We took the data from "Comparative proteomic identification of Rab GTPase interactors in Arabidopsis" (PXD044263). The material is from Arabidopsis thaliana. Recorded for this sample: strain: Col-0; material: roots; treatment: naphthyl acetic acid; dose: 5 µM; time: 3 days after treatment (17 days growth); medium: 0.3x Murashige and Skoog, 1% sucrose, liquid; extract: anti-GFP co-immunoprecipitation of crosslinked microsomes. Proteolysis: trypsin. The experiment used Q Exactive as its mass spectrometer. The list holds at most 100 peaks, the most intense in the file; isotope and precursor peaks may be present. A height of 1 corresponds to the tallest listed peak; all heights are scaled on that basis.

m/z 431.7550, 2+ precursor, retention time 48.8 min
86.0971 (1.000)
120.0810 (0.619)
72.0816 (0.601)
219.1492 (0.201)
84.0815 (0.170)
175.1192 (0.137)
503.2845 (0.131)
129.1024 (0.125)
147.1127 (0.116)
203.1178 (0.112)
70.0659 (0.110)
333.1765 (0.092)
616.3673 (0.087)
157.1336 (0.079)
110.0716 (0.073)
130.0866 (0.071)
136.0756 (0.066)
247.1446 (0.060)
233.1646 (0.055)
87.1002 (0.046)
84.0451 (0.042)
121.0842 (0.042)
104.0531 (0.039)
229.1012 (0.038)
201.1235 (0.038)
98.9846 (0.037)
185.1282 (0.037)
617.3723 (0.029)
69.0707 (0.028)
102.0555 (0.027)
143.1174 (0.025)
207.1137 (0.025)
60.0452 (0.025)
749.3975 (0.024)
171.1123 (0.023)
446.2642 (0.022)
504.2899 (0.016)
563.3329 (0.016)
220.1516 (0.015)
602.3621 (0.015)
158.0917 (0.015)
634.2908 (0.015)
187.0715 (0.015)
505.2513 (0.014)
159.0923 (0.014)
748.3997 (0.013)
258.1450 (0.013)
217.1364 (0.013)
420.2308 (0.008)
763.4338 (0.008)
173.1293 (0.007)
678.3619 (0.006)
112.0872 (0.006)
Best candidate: VFIGLGEK
Confidence in the match: 99%
Other possibilities: none close
Mods: none | Elemental formula: C41H67N9O11 | Monoisotopic mass: 861.4960 Da | Error: -0.6 ppm | Backbone bonds with an ion: 6 of 7 | Observed mass: 861.495 Da | Residues the ladder does not order: G6-E7
Peak annotations: 72.0816 (immonium V) | 84.0451 (immonium E-H2O) | 84.0815 (immonium K-NH3) | 86.0971 (immonium L/I) | 87.1002 (immonium L/I+i) | 102.0555 (immonium E) | 120.0810 (immonium F) | 121.0842 (immonium F+i) | 129.1024 (y1-H2O) | 130.0866 (y1-NH3) | 143.1174 (internal-IG-CO) | 147.1127 (y1) | 171.1123 (internal-IG) | 187.0715 (internal-GE) | 219.1492 (a2) | 220.1516 (a2+i) | 247.1446 (b2) | 258.1450 (y2-H2O) | 333.1765 (y3) | 446.2642 (y4) | 503.2845 (y5) | 504.2899 (y5+i) | 616.3673 (y6) | 617.3723 (y6+i) | 763.4338 (y7)